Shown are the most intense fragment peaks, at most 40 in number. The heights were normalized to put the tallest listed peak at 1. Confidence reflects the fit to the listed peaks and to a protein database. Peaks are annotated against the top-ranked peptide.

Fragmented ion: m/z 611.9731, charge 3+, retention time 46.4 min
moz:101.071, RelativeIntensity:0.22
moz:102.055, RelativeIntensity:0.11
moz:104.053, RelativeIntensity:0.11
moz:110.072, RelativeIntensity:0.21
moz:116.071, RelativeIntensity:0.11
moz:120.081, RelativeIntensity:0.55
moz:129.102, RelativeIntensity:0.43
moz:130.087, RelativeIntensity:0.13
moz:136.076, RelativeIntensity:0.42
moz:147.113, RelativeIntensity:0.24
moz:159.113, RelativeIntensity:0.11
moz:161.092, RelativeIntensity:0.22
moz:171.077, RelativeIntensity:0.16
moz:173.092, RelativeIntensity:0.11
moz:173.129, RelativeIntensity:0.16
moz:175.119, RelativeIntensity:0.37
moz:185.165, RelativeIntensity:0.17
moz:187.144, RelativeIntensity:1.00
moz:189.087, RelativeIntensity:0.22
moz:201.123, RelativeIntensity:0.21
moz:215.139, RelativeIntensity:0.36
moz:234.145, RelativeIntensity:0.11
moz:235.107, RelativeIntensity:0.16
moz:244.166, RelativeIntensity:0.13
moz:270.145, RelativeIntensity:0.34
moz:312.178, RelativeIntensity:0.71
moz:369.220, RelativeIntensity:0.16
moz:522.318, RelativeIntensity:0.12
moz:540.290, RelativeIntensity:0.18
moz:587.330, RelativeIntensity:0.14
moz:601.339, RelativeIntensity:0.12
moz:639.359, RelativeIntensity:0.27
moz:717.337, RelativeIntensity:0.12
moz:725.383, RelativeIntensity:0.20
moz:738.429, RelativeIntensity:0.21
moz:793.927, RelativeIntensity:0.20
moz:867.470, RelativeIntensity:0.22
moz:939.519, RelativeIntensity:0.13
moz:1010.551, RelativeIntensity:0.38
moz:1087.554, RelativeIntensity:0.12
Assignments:
175.119  y1 +R
312.178  y2 +H
540.290  y4 +LD
639.359  y5 +V
738.429  y6 +V
867.470  y7 +E
1087.554  y9 +GY
717.337  y13++
189.087  b2 +TS
171.077  b2-H2O
270.145  b3-H2O
161.092  a2
102.055  imm(E)
110.072  imm(H)
136.076  imm(Y)
Best hit: TSVLSGDSGYEVVLDHR [confident]
Calculated monoisotopic mass: 1832.8905 Da
Bond coverage: 9 of 16
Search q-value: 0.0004
Protein: Lethal (2) k14505, isoform A (l(2)k14505, Q9VID7)
Protein's organism: Drosophila melanogaster
Residues the ladder does not order: T1-S2, V3-L4, S5-S8, G9-Y10, L14-D15

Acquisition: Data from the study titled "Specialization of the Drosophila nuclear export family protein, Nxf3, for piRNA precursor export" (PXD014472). The analysed material came from Drosophila melanogaster. The protease here was trypsin. Spectra from Q Exactive HF, fragmentation method HCD.